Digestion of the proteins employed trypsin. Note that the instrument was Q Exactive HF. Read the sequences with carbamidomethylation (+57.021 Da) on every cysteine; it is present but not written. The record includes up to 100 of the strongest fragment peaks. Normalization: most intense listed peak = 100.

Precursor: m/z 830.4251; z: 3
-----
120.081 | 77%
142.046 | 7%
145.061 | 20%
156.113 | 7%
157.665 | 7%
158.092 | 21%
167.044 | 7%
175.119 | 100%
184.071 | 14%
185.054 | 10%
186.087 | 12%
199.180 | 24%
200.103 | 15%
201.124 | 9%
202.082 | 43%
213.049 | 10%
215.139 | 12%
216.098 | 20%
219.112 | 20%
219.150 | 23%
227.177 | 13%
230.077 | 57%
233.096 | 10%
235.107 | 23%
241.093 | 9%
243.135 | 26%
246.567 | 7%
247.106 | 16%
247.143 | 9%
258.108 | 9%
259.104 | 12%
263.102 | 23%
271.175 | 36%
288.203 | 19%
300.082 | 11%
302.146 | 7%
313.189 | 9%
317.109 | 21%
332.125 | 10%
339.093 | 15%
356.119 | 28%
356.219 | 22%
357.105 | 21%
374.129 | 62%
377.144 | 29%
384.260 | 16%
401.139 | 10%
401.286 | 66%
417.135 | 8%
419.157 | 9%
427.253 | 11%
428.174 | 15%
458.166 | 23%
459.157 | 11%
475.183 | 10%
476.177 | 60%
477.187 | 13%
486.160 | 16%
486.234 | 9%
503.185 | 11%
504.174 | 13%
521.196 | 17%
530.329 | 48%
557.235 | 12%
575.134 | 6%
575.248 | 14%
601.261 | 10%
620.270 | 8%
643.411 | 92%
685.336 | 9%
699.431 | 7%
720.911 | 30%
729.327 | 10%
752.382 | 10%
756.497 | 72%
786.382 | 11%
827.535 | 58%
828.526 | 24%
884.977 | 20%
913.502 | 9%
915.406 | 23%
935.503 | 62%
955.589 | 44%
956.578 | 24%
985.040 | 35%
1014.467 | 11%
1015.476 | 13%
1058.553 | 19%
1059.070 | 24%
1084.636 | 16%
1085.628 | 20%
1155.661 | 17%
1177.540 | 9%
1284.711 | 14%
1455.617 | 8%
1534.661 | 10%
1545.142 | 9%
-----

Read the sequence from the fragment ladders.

The uncharged mass of the precursor at m/z 830.4251 (3+) is 2488.253 Da.

Reading from the C-terminal end, the y series starts at water plus a proton (19.018):
y1 175.119: +156.101 = R
y2 288.203: +113.084 = L/I
y3 401.286: +113.083 = L/I
y4 530.329: +129.043 = E
y5 643.411: +113.082 = L/I
y6 756.497: +113.086 = L/I
y7 827.535: +71.038 = A
y8 955.589: +128.054 = Q
y9 1084.636: +129.047 = E
y10 1155.661: +71.025 = A
y11 1284.711: +129.050 = E
Delta mass, final y ion to intact peptide (MH+): 1204.55 = residues not identified by this step

b series, N-terminal residue first, counted from a proton (1.007):
b2 145.061: +144.054 = a mass that would fit G + S
b3 259.104: +114.043 = N
b4 374.129: +115.025 = D
b5 521.196: +147.067 = F
b6 620.270: +99.074 = V
b ion 1534.661: +914.391 = residues not identified by this step

Given the precursor mass, the b ion at 620.270 and the y ion at 1284.711 break bonds that are 585.29 apart: residues not identified by this step

That gives <gap 144.054>NDFV<gap 585.29>EAEQALLELLR; these steps do not settle the rest. Mass does not tell L from I, so L stands for either.

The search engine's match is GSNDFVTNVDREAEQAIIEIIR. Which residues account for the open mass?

GS accounts for the 144.054 gap (calc. 144.053).
TNVDR accounts for the 585.29 gap (calc. 585.287).
The peptide's calculated mass is 2488.256 Da.

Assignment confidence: 99%
Fragment annotation: 175.119 is y1, 288.203 is y2, 401.286 is y3, 530.329 is y4, 643.411 is y5, 756.497 is y6, 827.535 is y7, 955.589 is y8, 1084.636 is y9, 1155.661 is y10, 1284.711 is y11, 720.911 is y12²⁺, 884.977 is y15²⁺, 935.503 is y16²⁺, 985.040 is y17²⁺, 145.061 is b2, 259.104 is b3, 374.129 is b4, 521.196 is b5, 620.270 is b6, 1534.661 is b14, 158.092 is y1-NH3, 271.175 is y2-NH3, 384.260 is y3-NH3, 241.093 is b3-H2O, 356.119 is b4-H2O, 357.105 is b4-NH3, 503.185 is b5-H2O, 504.174 is b5-NH3, 915.406 is b17-NH3²⁺, 184.071 is internal SN-H2O, 199.180 is internal II-CO, 200.103 is internal QA, 201.124 is internal VT, 202.082 is internal SN, 215.139 is internal IE-CO, 216.098 is internal TN, 219.150 is internal FV-CO, 227.177 is internal II, 230.077 is internal ND, 235.107 is internal DF-CO, 243.135 is internal IE, 247.143 is internal FV, 258.108 is internal EQ, 263.102 is internal DF, 317.109 is internal SND, 356.219 is internal IIE, 377.144 is internal NDF, 427.253 is internal AIIE, 120.081 is immonium F